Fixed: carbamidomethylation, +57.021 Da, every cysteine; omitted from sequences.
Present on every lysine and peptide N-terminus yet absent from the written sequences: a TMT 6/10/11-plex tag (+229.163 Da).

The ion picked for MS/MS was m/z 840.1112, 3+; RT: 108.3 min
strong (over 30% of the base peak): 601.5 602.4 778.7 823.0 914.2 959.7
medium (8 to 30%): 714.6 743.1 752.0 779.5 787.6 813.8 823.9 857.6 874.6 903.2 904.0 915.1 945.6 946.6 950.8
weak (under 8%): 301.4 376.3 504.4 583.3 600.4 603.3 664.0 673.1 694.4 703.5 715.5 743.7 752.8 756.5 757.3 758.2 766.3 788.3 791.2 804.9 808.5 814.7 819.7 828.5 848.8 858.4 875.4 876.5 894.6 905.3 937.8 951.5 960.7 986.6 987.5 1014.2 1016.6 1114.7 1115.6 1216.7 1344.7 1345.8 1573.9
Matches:
- QLGEVTEQTEGTAACIPQK (prob. 99%)
Elemental formula: C101[13C]8H182N26[15N]2O37S
Theoretical neutral mass: 2517.3150 Da
Cleavages seen: 12 of 18
Source protein: Next to BRCA1 gene 1 protein (NBR1, Q14596)
Protein's organism: Homo sapiens
Order taken from the database: Q1-V5, T9-E10, G11-T12
What each peak is: y1 +K (376.3); y2 +Q (504.4); y3 +P (601.5); y3²⁺ (301.4); y4 +I (714.6); y5 +C (874.6); y6 +A (945.6); y7 +A (1016.6); b5 (756.5); b6 +T (857.6); b7 +E (986.6); b8 +Q (1114.7); b10 +TE (1344.7); b10²⁺ (673.1); b12²⁺ +GT (752.0); b13 +A (1573.9); b13²⁺ (787.6); b14²⁺ +A (823.0); b15²⁺ +C (903.2); b16²⁺ +I (959.7); b10-H2O²⁺ (664.0); b12-H2O²⁺ (743.1); b13-H2O²⁺ (778.7); b14-H2O²⁺ (813.8); b16-H2O²⁺ (950.8); y3 iso1 (602.4); y4 iso1 (715.5); b6 iso1 (858.4); y5 iso1 (875.4); y6 iso1 (946.6); b7 iso1 (987.5); b8 iso1 (1115.6); b10 iso1 (1345.8)

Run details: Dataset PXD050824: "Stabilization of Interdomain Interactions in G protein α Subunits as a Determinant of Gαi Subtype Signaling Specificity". The analysed material came from Homo sapiens. The proteins underwent trypsin digestion. MS2 spectra: CID, acquired on Orbitrap Fusion. Fragments were measured at unit resolution, so match them within 0.5 m/z.